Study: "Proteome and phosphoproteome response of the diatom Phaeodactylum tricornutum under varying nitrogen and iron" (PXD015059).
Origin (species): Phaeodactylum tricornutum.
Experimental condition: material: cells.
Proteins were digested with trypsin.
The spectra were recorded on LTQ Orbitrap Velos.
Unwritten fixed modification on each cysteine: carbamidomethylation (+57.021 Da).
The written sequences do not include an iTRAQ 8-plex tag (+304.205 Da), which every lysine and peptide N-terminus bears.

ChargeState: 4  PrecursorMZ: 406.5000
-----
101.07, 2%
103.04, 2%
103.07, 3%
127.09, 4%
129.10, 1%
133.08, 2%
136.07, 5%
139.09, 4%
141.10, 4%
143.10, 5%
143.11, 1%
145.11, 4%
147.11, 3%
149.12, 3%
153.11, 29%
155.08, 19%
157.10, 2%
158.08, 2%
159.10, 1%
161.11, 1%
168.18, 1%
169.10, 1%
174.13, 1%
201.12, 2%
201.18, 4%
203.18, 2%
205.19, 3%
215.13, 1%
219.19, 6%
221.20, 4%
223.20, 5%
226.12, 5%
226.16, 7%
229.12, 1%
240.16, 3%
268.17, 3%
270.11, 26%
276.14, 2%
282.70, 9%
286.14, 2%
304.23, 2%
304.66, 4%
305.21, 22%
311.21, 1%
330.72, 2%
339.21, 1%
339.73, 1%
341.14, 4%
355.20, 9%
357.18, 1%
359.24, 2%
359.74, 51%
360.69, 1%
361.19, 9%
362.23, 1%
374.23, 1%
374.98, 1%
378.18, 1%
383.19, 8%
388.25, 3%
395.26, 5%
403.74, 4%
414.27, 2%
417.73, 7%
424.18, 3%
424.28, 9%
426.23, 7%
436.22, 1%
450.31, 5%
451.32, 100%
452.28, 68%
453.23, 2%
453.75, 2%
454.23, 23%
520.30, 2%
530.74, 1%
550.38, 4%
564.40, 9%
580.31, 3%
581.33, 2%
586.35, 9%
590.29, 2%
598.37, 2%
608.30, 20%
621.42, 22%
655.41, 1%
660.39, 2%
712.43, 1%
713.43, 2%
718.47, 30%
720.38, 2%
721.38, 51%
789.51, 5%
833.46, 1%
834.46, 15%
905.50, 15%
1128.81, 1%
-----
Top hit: FPGDIAPGLK
Reliability: 99%
Chemical formula: C62[13C]14H123N17[15N]2O19
Theoretical neutral mass: 1621.9653 Da
Error: +3.4 ppm
Share of listed intensity explained: 70%
Bond coverage: 7 of 9
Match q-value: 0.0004
Precursor neutral mass: 1621.971 Da
Residues whose order the peaks leave open: P2-D4
Fragment annotation:
451.32  y1
452.28  b1
359.74  y4++
721.38  b4
718.47  y4
270.11  internal PGD
454.23  internal PGDIA
621.42  y3
305.21  whole tag
155.08  internal PG
834.46  b5
905.50  b6
586.35  y9++
424.28  a1
282.70  y2++
564.40  y2
383.19  internal PGDI
226.16  y1++
395.26  y5++
226.12  internal APG
789.51  y5
127.09  internal PG-CO
268.17  internal PGL
286.14  internal GDI
201.12  internal DI-CO
169.10  internal AP
229.12  internal DI
357.18  internal GDIA
311.21  y3++